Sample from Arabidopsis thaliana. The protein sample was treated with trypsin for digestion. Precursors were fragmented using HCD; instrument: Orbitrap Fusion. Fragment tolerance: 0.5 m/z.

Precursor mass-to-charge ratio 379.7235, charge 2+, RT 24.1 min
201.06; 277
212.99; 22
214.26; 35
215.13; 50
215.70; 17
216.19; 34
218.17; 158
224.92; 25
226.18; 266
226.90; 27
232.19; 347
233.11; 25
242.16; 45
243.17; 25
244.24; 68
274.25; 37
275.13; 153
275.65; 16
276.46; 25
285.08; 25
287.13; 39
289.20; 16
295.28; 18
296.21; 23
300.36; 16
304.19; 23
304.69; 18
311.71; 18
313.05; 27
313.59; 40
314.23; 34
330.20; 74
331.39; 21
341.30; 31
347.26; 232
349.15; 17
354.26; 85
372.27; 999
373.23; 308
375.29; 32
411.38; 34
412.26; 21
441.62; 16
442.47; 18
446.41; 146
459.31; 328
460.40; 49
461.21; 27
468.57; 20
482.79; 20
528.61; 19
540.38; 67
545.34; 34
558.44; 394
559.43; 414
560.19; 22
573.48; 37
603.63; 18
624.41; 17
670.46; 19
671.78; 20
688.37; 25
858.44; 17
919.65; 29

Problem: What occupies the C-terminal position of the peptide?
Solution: The residue is lysine (K).

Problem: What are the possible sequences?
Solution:
#1 SIVSPGAK (0.99)

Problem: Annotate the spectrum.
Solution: 201.06 is b_2, 218.17 is y_2, 275.13 is y_3, 354.26 is y_4-H2O, 372.27 is y_4, 373.23 is y_4 iso1, 459.31 is y_5, 460.40 is y_5 iso1, 540.38 is y_6-H2O, 558.44 is y_6